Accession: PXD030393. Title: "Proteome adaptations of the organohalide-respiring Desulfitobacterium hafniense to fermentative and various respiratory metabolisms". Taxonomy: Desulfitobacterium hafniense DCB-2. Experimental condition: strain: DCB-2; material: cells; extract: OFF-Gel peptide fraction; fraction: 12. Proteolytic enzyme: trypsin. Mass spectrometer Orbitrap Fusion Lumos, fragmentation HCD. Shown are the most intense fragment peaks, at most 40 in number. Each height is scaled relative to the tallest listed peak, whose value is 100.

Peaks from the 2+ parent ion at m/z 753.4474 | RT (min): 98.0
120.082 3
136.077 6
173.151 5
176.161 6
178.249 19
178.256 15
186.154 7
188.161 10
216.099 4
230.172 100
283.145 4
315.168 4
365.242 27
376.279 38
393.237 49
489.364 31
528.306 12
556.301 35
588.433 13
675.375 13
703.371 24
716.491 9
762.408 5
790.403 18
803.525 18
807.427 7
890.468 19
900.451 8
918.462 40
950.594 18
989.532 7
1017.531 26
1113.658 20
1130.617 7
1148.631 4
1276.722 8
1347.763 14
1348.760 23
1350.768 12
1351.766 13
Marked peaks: y1 +K[+229.1629] (376.279); y2 +L (489.364); y3 +V (588.433); y4 +Q (716.491); y5 +S (803.525); y6 +F (950.594); y7 +Y (1113.658); b1 +[+229.1629]-Y (393.237); b2 +Y (556.301); b3 +F (703.371); b4 +S (790.403); b5 +Q (918.462); b6 +V (1017.531); b7 +L (1130.617); b5-H2O (900.451); a1 (365.242); a2 (528.306); a3 (675.375); a4 (762.408); a5 (890.468); a6 (989.532); SQ internal (216.099); SQV internal (315.168); imm F (120.082); imm Y (136.077); tag ion (230.172)
Sequence: [+229.1629]-YYFSQVLK[+229.1629] 99%
Monoisotopic mass: 1504.8695 Da; Organism: Desulfitobacterium hafniense; Order taken from the database: none